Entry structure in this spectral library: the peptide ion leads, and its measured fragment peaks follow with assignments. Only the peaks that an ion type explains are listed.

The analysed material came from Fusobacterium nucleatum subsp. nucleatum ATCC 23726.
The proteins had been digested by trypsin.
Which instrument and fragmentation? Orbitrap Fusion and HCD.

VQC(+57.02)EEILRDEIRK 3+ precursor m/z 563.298
147.113	4	y_1
211.108	14	b_2-NH3
228.135	18	b_2
259.093	4	internal EE
262.086	5	internal C(+57.02)E-CO
272.070	8	internal C(+57.02)E-H2O
286.188	3	y_2-NH3
290.081	6	internal C(+57.02)E
401.113	4	internal C(+57.02)EE-H2O
408.739	3	y_6(2+)
416.299	20	y_3
419.124	9	internal C(+57.02)EE
465.281	8	y_7(2+)
521.823	14	y_8(2+)
532.208	3	internal C(+57.02)EEI
545.342	10	y_4
577.340	4	y_9-H2O(2+)
586.345	16	y_9(2+)
641.862	9	y_10-H2O(2+)
650.866	25	y_10(2+)
660.370	7	y_5
730.879	100	y_11(2+)
785.906	8	y_12-H2O(2+)
786.399	30	y_12-NH3(2+)
794.911	19	y_12(2+)
799.444	3	y_6-NH3
912.528	7	y_7-NH3
Certainty: confident, 99%

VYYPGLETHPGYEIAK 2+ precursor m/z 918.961
147.113	29	y_1
218.150	20	y_2
235.144	90	a_2
263.139	60	b_2
268.166	12	internal PGL
300.156	18	internal GLE
318.145	11	internal YPG
331.234	12	y_3
350.135	15	internal GYE
397.209	17	internal PGLE
447.188	26	internal PGYE
560.272	15	internal PGYEI
631.310	13	internal PGYEIA
635.315	27	internal PGLETH
706.365	25	y_13(2+)
777.415	100	y_7
914.474	13	y_8
1015.520	16	y_9
1314.669	14	y_12
1411.720	34	y_13
Certainty: confident, 99%

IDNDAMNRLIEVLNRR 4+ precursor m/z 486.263
175.119	79	y_1
199.180	17	internal LI-CO
201.124	37	a_2
202.082	14	internal DN-CO
215.140	18	internal IE-CO
227.176	13	internal LI
229.119	17	b_2
230.077	30	internal DN
243.135	13	internal IE
329.212	87	y_5(2+)
345.105	24	internal DND
428.236	15	y_3-NH3
471.942	12	y_11(3+)
495.622	100	y_12(3+)
506.819	15	y_8(2+)
533.962	13	y_13(3+)
541.320	30	y_4-NH3
558.348	12	y_4
571.978	72	y_14(3+)
610.321	96	y_15(3+)
633.377	47	y_10-NH3(2+)
640.389	23	y_5-NH3
698.897	39	y_11-NH3(2+)
734.417	47	y_12-NH3(2+)
742.927	20	y_12(2+)
769.434	29	y_6-NH3
791.928	25	y_13-NH3(2+)
800.442	12	y_13(2+)
882.518	12	y_7-NH3
Certainty: confident, 99%